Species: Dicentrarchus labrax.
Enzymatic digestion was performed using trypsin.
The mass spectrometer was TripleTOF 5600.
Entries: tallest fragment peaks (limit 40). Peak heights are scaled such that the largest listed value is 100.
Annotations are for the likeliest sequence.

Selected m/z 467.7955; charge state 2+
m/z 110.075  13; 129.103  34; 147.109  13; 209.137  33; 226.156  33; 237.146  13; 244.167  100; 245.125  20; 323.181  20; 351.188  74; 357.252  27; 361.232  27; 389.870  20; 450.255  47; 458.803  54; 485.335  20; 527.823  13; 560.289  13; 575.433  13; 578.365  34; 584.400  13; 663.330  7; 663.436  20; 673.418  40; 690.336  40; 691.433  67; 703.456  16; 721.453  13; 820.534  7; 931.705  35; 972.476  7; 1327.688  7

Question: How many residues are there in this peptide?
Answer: It contains 9 residues.

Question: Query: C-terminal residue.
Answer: Lysine (K)

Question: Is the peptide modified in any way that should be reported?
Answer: Negative.

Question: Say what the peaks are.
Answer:
| m/z | ion |
|---|---|
| 244.17 | y2 +PK |
| 357.25 | y3 +L |
| 485.34 | y4 +K |
| 820.53 | y7 +VHV |
| 450.26 | b5 |
| 691.43 | b7 +KL |
| 129.10 | y1-H2O |
| 226.16 | y2-H2O |
| 673.42 | b7-H2O |
| 663.44 | a7 |

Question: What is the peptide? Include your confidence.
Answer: {"GGVHVKLPK": "98%"}